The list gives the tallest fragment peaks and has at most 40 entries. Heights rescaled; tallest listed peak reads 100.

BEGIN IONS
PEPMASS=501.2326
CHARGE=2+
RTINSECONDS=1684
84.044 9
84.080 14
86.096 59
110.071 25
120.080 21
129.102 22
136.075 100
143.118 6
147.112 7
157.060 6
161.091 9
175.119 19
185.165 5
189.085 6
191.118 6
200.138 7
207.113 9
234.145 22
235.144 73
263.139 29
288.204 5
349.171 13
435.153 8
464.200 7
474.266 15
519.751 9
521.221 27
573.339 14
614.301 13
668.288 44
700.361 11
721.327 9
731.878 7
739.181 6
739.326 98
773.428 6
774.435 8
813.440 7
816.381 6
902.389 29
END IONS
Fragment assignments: {"136.075": "Imm-Y", "739.326": "y7", "235.144": "a2", "668.288": "y6", "902.389": "y8", "263.139": "b2", "521.221": "y5", "129.102": "y1-H2O", "234.145": "y2", "120.080": "Imm-F", "84.080": "Imm-K-NH3", "349.171": "y3", "435.153": "int(FGDD)", "147.112": "y1", "464.200": "y4"}
Putative peptide: VYAFGDDSK
Probability correct: 99%
PTMs: none; Calculated mass: 1000.4502 Da; Precursor error: +0.5 ppm; Explained intensity: 64%; Cleavages seen: 8 of 8; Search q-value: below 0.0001; Protein match: Regulator of chromosome condensation (RCC1) repeat-containing protein (TGME49_310290, S8ES19); Species: Toxoplasma gondii; Neutral mass: 1000.451 Da

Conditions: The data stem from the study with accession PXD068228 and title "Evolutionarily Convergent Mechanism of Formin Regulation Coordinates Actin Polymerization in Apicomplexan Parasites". Source organism: Toxoplasma gondii ME49. Conditions of this sample: strain: ME49; extract: in-gel tryptic digest. Protein cleavage by trypsin. The peptides were measured on Orbitrap Eclipse.